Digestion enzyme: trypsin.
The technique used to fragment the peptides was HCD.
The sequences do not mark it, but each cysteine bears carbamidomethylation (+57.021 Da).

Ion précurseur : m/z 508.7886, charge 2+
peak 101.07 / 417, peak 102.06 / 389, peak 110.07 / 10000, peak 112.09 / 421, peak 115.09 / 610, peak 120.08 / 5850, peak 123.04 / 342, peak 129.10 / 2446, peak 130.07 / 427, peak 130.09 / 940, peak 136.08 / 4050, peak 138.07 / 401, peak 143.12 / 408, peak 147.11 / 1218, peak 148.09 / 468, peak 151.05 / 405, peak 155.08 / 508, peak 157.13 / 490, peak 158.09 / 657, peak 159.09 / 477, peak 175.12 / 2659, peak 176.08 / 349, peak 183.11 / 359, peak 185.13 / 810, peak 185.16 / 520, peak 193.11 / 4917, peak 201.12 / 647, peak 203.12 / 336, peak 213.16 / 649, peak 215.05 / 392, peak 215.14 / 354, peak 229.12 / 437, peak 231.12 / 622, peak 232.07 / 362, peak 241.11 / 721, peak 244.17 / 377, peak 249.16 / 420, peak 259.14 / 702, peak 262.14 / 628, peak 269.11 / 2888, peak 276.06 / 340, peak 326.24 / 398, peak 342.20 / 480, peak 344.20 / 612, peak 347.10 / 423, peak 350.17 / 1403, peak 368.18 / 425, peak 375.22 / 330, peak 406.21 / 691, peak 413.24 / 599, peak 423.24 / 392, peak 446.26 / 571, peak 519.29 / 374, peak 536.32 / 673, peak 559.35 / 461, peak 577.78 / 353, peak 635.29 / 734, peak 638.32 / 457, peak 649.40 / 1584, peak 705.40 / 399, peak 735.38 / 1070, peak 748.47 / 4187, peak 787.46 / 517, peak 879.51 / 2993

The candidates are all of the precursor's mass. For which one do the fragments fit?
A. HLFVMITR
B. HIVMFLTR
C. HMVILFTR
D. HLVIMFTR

Option C. Per candidate, the matched b and y ions number 2 for A, 3 for B, 8 for C and 3 for D.

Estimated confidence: 99%
What each peak is: Imm-H at 110.07, Imm-R-NH3 at 112.09, Imm-F at 120.08, y(1)-NH3 at 158.09, y(1) at 175.12, int(VI-CO) at 185.16, int(MV-CO) at 203.12, int(VI) at 213.16, int(MV) at 231.12, a(2) at 241.11, y(2)-NH3 at 259.14, b(2) at 269.11, int(VIL) at 326.24, int(MVI) at 344.20, b(3)-H2O at 350.17, b(3) at 368.18, y(3)-NH3 at 406.21, y(3) at 423.24, y(4)-NH3 at 519.29, y(4) at 536.32, y(5) at 649.40, y(6) at 748.47, y(7) at 879.51